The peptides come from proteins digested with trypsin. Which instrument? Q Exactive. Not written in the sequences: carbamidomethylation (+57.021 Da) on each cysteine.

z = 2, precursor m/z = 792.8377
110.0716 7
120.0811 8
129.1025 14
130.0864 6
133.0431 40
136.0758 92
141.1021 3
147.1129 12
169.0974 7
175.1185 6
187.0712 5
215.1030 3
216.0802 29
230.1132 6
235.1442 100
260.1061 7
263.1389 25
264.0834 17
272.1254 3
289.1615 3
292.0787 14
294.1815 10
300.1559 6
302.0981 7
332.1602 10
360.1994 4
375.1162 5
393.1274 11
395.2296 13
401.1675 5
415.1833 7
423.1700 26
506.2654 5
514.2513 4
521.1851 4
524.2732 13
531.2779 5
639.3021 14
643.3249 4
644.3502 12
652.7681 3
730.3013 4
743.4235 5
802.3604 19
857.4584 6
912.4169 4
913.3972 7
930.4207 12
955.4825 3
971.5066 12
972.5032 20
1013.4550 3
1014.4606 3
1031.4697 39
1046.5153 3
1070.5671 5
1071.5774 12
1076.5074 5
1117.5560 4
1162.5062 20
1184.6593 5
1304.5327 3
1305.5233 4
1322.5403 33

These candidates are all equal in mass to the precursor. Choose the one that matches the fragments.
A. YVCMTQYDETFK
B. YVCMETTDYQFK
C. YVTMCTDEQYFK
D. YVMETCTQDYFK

A: YVCMTQYDETFK. Match counts for b and y ions: 12 for A, 7 for B, 6 for C and 4 for D.

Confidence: almost certain, 99%
Fragment matches:
120.0811: imm. F
129.1025: y1-H2O
130.0864: y1-NH3
133.0431: imm. C(cam)
136.0758: imm. Y
147.1129: y1
230.1132: internal TQ
235.1442: a2
260.1061: internal VC
263.1389: b2
264.0834: internal CM-CO
292.0787: internal CM
294.1815: y2
375.1162: internal CMT-H2O
393.1274: internal CMT
395.2296: y3
423.1700: b3
506.2654: y4-H2O
521.1851: internal CMTQ
524.2732: y4
639.3021: y5
652.7681: y10-H2O++
802.3604: y6
912.4169: y7-H2O
913.3972: y7-NH3
930.4207: y7
1013.4550: y8-H2O
1014.4606: y8-H2O iso1
1031.4697: y8
1162.5062: y9
1304.5327: y10-H2O
1305.5233: y10-NH3
1322.5403: y10